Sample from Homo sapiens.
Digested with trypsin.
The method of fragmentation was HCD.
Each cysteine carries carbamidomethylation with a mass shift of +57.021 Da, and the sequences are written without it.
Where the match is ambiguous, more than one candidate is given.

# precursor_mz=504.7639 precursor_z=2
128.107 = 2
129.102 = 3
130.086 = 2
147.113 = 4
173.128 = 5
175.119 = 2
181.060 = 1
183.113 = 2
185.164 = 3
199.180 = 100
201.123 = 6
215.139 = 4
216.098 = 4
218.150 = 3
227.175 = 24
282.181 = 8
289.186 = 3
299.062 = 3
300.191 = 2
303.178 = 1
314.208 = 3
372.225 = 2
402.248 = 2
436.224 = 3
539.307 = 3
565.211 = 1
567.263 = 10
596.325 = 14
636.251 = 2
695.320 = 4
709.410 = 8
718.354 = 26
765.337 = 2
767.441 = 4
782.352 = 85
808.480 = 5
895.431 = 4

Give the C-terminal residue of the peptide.
K, that is, lysine.

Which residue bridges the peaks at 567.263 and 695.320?
The interval measures 128.057 and matches glutamine (Q), residue mass 128.059.

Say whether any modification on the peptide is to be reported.
Yes, oxidation on M6.

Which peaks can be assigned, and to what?
147.113  y_1
218.150  y_2
289.186  y_3
436.224  y_4
567.263  y_5
695.320  y_6
782.352  y_7
895.431  y_8
227.175  b_2
314.208  b_3
129.102  y_1-H2O
130.086  y_1-NH3
201.123  y_2-NH3
372.225  y_4-CH4SO
718.354  y_7-CH4SO
199.180  a_2
216.098  internal SQ

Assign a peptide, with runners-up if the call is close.
LISQMM(+15.99)AAK
Confidence: good
Competing matches: LISQM(+15.99)MAAK - speculative
Positional isomers that this scan does not fully resolve.

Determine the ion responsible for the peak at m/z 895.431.
Ion y_8 is the peak at m/z 895.431: the last 8 residues (ISQMMAAK), charge 1+.

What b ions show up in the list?
b2 and b3.

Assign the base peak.
The ion observed at m/z 199.180 is a_2. It represents the first 2 residues (LI), charge 1+, minus CO.